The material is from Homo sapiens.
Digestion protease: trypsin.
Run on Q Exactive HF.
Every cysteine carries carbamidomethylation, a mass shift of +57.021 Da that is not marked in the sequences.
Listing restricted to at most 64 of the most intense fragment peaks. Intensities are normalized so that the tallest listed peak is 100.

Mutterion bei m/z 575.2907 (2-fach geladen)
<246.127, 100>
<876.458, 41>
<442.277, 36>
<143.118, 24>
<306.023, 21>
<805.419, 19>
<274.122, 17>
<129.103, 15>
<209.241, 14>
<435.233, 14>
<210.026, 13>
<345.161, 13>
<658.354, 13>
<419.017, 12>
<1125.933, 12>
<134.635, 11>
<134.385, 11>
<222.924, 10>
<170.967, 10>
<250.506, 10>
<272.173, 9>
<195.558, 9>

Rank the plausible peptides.
CLAFTDVAPR (prob. 99%)

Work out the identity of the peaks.
a(2): 246.127
y(8): 876.458
y(4): 442.277
y(7): 805.419
b(2): 274.122
b(3): 345.161
y(6): 658.354
y(2): 272.173

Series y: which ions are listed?
y2, y4, y6, y7 and y8.